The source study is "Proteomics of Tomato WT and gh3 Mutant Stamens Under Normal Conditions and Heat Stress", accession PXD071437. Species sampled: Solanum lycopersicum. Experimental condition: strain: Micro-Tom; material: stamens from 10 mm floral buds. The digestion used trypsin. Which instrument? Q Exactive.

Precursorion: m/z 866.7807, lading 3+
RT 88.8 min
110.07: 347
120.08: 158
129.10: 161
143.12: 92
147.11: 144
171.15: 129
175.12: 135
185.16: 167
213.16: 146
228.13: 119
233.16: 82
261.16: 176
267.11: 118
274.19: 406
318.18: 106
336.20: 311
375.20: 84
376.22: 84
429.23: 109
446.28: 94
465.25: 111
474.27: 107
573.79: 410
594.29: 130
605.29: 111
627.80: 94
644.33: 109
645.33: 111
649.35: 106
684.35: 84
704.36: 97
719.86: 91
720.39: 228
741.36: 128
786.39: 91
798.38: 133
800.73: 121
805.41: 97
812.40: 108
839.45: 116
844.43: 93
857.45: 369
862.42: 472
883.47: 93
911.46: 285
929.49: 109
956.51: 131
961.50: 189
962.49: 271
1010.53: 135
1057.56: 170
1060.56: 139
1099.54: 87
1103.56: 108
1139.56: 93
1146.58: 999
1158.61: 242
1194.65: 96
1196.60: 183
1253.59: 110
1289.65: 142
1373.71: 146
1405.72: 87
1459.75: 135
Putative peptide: VVHEEFGIVEGLMTTVHATTATQK
Reliability: high
Modified residues: none
Formula: C114H184N30O37S
Precursor error: +1.7 ppm
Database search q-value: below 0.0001
Protein: Glyceraldehyde-3-phosphate dehydrogenase, cytosolic (A0A3Q7IB19)
Protein positions: 751-774
Organism: Solanum lycopersicum
Order taken from the database: T19-A21, T22-Q23
Peaks accounted for: 857.45 [y8], 110.07 [imm H], 336.20 [b3], 911.46 [b8], 1158.61 [y11], 720.39 [y7], 1196.60 [b11], 1057.56 [y10], 185.16 [int IV-CO], 129.10 [y1-H2O], 120.08 [imm F], 213.16 [int IV], 147.11 [y1], 1289.65 [y12], 1010.53 [b9], 1459.75 [y14], 798.38 [b7], 956.51 [y9], 594.29 [b5], 171.15 [a2], 741.36 [b6], 800.73 [y22+++], 267.11 [int HE], 465.25 [b4], 645.33 [y12++], 929.49 [y18++], 649.35 [y6], 1139.56 [b10], 883.47 [a8], 786.39 [y15-NH3++], 376.22 [y3]